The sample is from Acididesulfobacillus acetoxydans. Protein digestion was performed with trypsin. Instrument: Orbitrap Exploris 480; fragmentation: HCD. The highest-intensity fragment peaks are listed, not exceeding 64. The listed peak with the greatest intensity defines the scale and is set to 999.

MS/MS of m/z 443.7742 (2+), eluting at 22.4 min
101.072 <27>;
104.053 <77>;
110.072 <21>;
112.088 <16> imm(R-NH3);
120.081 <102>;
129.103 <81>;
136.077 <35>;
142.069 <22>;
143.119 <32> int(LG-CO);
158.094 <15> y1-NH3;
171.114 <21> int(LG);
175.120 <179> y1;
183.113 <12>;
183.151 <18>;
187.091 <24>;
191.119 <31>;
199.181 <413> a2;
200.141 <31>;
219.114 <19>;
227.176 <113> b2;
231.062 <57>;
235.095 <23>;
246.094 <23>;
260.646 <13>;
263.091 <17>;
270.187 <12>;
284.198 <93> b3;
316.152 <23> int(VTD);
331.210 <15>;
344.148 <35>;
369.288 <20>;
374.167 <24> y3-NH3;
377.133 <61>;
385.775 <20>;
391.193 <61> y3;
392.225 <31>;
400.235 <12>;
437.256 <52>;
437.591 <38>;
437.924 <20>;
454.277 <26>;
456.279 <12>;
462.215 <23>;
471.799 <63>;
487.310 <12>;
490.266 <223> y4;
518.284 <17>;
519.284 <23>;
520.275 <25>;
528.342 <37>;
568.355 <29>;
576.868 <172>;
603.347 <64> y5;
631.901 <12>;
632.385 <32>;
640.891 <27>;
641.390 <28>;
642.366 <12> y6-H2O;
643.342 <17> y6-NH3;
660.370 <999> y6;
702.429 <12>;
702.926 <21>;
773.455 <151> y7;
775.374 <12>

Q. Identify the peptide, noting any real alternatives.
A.
1) LLGIVTDR, confident, 99%